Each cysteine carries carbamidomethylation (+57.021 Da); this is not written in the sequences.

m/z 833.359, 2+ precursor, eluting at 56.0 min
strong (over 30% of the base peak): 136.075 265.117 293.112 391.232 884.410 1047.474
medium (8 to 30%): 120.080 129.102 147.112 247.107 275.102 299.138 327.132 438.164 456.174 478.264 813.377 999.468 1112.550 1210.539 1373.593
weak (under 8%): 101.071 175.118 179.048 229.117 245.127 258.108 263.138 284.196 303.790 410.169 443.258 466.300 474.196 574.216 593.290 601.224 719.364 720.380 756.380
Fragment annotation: 136.075 (Imm-Y); 265.117 (a2); 884.410 (y8); 293.112 (b2); 1047.474 (y9); 391.232 (y3); 813.377 (y7); 1210.539 (y10); 299.138 (int. YY-CO); 478.264 (y4); 456.174 (b3); 1373.593 (y11); 327.132 (int. YY); 438.164 (b3-H2O); 147.112 (y1); 275.102 (b2-H2O); 120.080 (Imm-F); 129.102 (y1-H2O); 593.290 (y5); 245.127 (int. PF); 601.224 (b4-H2O)
Best candidate: EYYYYAGYDSPFK
Reliability: confident, 99%
Modifications: none
Calculated mass: 1664.7035 Da
Share of listed intensity explained: 81%
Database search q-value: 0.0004
From protein: Ubiquinone biosynthesis monooxygenase COQ6, mitochondrial-like (LOC116287572, A0A6P8HBQ5)
Location: 491-503
Measured neutral mass: 1664.703 Da

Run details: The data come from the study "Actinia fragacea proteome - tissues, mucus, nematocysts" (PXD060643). Taxon: Actinia fragacea. Digestion of the proteins employed trypsin. Data were collected with HCD fragmentation on Q Exactive HF.